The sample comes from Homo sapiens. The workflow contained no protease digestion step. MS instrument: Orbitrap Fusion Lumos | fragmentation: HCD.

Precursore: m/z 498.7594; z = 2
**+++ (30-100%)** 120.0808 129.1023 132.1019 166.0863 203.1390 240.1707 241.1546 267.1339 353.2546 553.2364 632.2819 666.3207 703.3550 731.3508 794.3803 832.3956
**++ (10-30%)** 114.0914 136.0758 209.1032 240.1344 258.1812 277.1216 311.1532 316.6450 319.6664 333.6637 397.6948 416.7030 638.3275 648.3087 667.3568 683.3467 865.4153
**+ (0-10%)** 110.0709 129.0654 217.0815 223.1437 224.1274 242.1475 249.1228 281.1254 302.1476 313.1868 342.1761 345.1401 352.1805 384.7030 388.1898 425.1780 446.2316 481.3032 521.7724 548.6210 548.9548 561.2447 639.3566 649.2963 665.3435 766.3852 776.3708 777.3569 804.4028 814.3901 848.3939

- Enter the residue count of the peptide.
  Residues: 9.

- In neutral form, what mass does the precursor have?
  995.504 Da; that is (m/z − 1.00728) times 2.

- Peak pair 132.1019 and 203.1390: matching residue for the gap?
  Difference 71.0371, in line with alanine (A) (residue mass 71.0371).

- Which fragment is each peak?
  - imm H, 110.0709
- y1-H2O, 114.0914
- y1, 132.1019
- y2, 203.1390
- b2, 209.1032
- b5 2+, 277.1216
- y3-H2O, 313.1868
- b6 2+, 333.6637
- int(SEQ), 345.1401
- b7 2+, 397.6948
- b4, 425.1780
- b5, 553.2364
- a6, 638.3275
- b6-H2O, 648.3087
- b6-NH3, 649.2963
- b6, 666.3207
- a7, 766.3852
- b7-H2O, 776.3708
- b7-NH3, 777.3569
- b7, 794.3803
- b8-NH3, 848.3939
- b8, 865.4153

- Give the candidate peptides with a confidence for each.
  AHSEQLQAL (confidence 99%)

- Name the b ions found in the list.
  b2, b4, b5, b6, b7 and b8.

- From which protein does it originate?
  Thioredoxin domain-containing protein 11 (TXNDC11, Q6PKC3), residues 881 to 889.

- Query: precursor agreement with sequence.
  Error in ppm: +0.6 (calculated m/z 498.7591).